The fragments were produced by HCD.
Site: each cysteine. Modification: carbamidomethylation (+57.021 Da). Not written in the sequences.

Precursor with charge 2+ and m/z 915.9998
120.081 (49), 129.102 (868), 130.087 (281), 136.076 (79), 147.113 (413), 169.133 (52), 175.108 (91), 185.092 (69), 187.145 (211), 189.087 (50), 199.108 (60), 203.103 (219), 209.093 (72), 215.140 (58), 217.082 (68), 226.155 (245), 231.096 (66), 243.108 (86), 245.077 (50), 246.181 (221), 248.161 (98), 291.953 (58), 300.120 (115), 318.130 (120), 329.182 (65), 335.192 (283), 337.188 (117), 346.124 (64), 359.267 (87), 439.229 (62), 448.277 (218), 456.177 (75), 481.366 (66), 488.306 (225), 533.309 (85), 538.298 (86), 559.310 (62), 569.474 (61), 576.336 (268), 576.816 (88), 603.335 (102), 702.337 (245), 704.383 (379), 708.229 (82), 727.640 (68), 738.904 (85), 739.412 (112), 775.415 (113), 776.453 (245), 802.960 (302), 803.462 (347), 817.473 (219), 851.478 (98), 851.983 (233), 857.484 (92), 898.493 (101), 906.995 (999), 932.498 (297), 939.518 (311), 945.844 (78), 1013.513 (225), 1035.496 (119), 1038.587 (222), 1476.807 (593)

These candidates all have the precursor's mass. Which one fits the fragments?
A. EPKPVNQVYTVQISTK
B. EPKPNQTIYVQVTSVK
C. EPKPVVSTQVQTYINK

(A)
Ion matches (b and y): 12 for A, 6 for B and 6 for C.

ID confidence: 99%
Ions assigned:
m/z 147.113: y1
m/z 248.161: y2
m/z 335.192: y3
m/z 448.277: y4
m/z 576.336: y5
m/z 776.453: y7
m/z 939.518: y8
m/z 1038.587: y9
m/z 1476.807: y13
m/z 738.904: y13^2
m/z 802.960: y14^2
m/z 851.478: y15^2
m/z 129.102: y1-H2O
m/z 130.087: y1-NH3
m/z 559.310: y5-NH3
m/z 209.093: b2-H2O
m/z 337.188: b3-H2O
m/z 533.309: b5-H2O
m/z 775.415: b7-H2O
m/z 199.108: a2
m/z 906.995: precursor-H2O^2
m/z 189.087: internal ST
m/z 226.155: internal PK
m/z 243.108: internal NQ
m/z 329.182: internal TVQ
m/z 439.229: internal PVNQ
m/z 538.298: internal PVNQV
m/z 136.076: imm Y
m/z 739.412: y13^2 isotope
m/z 803.462: y14^2 isotope